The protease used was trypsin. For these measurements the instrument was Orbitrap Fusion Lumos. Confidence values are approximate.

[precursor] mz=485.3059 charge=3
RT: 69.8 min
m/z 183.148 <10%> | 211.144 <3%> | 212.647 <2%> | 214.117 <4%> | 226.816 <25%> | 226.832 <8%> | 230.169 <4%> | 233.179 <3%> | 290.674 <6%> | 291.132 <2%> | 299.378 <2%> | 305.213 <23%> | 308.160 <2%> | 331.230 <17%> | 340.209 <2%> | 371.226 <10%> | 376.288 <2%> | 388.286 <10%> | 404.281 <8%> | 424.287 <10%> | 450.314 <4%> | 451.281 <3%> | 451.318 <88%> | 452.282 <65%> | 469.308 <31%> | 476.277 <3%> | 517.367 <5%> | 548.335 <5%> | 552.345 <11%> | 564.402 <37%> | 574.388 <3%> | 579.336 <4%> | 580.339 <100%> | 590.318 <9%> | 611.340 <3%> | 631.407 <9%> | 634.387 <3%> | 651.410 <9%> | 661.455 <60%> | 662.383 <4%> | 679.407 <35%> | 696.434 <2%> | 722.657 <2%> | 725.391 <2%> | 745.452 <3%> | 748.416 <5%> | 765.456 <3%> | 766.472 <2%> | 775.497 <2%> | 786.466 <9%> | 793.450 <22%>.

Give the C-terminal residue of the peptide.
Lysine (K).

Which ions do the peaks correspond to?
183.148 internal PL-CO | 211.144 internal PL | 214.117 internal VN | 305.213 whole tag | 331.230 y3++ | 424.287 a1 | 451.318 y1 | 452.282 b1 | 552.345 a2 | 564.402 y2 | 580.339 b2 | 651.410 a3 | 661.455 y3 | 662.383 b3-NH3 | 679.407 b3 | 765.456 a4 | 775.497 y4 | 793.450 b4

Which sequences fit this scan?
[TMTpro]-FQVNPLK[TMTpro], confident, 99%

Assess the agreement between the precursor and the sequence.
Against the calculated m/z of 485.3056, the error is +0.6 ppm.

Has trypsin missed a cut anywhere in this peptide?
None present.